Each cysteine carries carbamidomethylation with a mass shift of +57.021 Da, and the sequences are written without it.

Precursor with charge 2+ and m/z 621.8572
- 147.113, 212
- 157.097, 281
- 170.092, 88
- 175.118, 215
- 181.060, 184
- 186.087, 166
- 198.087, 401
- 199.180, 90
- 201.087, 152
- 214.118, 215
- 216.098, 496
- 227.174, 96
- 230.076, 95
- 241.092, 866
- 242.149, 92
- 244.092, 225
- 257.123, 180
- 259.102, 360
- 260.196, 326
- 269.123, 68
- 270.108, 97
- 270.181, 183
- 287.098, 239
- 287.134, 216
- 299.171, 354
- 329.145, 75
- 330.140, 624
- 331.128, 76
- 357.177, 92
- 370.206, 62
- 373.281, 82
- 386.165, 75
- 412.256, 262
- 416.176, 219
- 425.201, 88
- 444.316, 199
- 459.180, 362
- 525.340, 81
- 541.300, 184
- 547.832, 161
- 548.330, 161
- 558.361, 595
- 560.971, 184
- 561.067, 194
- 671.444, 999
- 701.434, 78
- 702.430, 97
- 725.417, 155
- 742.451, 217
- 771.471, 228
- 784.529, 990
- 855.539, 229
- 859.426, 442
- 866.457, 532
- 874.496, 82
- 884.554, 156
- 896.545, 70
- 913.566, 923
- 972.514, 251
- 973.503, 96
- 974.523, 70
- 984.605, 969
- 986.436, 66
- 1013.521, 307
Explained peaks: 147.113 y(1), 260.196 y(2), 373.281 y(3), 444.316 y(4), 558.361 y(5), 671.444 y(6), 784.529 y(7), 913.566 y(8), 984.605 y(9), 259.102 b(2), 330.140 b(3), 459.180 b(4), 896.545 y(8)-NH3, 547.832 y(10)-H2O++, 548.330 y(10)-NH3++, 241.092 b(2)-H2O, 186.087 int(NA), 199.180 int(II-CO), 201.087 int(AE), 227.174 int(II), 299.171 int(INA), 329.145 int(QAE), 412.256 int(IINA)
Rank 1: [+43.0058]-SQAEIINALLK [0.99]
Modified residues: carbamylation on the N-terminus
Chemical formula: C54H95N15O18
Monoisotopic mass: 1241.6980 Da
Precursor mass error: +1.5 ppm
Explained intensity: 55%
Bond coverage: 9 of 10
Source protein: HEAT repeat-containing protein 3 (HEATR3, Q7Z4Q2)
Location: 268-278
Taxon: Homo sapiens
Neutral mass: 1241.700 Da
Residues whose order the peaks leave open: S1-Q2

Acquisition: In terms of species, the sample is from Homo sapiens. Conditions of this sample: strain: NB4; material: cells; medium: RPMI-1640; method: label-free nanoLC-MS/MS, Q Exactive, Top10 HCD. The protein sample was treated with trypsin for digestion. Ion dissociation was performed by HCD.